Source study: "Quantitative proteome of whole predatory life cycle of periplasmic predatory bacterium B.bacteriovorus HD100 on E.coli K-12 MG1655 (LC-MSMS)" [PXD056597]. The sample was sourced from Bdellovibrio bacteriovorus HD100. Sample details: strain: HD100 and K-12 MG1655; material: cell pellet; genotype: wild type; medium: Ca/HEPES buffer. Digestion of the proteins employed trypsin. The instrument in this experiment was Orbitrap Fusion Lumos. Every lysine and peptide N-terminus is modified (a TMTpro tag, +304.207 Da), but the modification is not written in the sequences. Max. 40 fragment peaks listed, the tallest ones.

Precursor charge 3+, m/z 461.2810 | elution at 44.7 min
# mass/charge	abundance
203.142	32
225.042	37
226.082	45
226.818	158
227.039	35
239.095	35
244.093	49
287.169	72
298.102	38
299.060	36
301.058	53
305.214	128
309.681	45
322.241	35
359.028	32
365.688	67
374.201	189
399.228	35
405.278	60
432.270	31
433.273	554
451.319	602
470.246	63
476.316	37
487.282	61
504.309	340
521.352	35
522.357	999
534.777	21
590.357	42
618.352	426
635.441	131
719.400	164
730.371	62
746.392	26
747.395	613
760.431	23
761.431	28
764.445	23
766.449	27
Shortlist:
- QANELAK | confident
Mods: only the fixed ones
Elemental formula: C48[13C]14H106N12[15N]4O18
Calculated monoisotopic mass: 1380.8222 Da
Precursor mass error: -0.8 ppm
Explained intensity: 79%
Bonds covered: 6 of 6
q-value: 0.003
Neutral mass: 1380.821 Da
Stretches of unproven order: none
Peaks accounted for: y2 (522.36) | b4 (747.40) | y1 (451.32) | b1 (433.27) | b3 (618.35) | b2 (504.31) | a4 (719.40) | y3 (635.44) | cleaved tag (305.21) | b4-NH3 (730.37) | b2-NH3 (487.28) | a1 (405.28) | int. NE (244.09) | int. NE-H2O (226.08) | a3 (590.36) | a2 (476.32)